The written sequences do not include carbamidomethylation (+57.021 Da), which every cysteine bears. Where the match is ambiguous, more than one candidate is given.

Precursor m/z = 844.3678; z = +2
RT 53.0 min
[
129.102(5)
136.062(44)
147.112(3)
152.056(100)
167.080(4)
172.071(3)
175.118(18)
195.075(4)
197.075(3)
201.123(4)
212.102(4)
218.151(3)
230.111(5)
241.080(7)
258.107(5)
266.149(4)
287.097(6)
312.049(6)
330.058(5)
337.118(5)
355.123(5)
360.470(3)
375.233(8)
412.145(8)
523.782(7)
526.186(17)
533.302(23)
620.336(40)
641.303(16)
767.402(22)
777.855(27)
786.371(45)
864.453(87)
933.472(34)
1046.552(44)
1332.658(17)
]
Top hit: QENGDLS[Phospho]PFSGTSLR
Confidence: high
Theoretical neutral mass: 1686.7250 Da
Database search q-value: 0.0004
Protein's organism: Homo sapiens
Observed mass: 1686.721 Da
Assignments:
[
129.102(5) [unknown]
136.062(44) [unknown]
147.112(3) [unknown]
152.056(100) [unknown]
167.080(4) [unknown]
172.071(3) [int NG]
175.118(18) [y1]
195.075(4) [unknown]
197.075(3) [unknown]
201.123(4) [int SL]
212.102(4) [unknown]
218.151(3) [unknown]
230.111(5) [a2]
241.080(7) [b2-17]
258.107(5) [b2]
266.149(4) [unknown]
287.097(6) [int NGD]
312.049(6) [unknown]
330.058(5) [unknown]
337.118(5) [unknown]
355.123(5) [b3-17]
360.470(3) [unknown]
375.233(8) [y3]
412.145(8) [b4-17]
523.782(7) [y10-98^2+]
526.186(17) [b5-18]
533.302(23) [y5]
620.336(40) [y6]
641.303(16) [unknown]
767.402(22) [y7]
777.855(27) [unknown]
786.371(45) [unknown]
864.453(87) [y8]
933.472(34) [y9-98]
1046.552(44) [y10-98]
1332.658(17) [y13-98]
]

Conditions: The sample under study is from Homo sapiens. Recorded for this sample: material: cancer cell line. Proteins were digested with trypsin. For these measurements the instrument was Q Exactive Plus.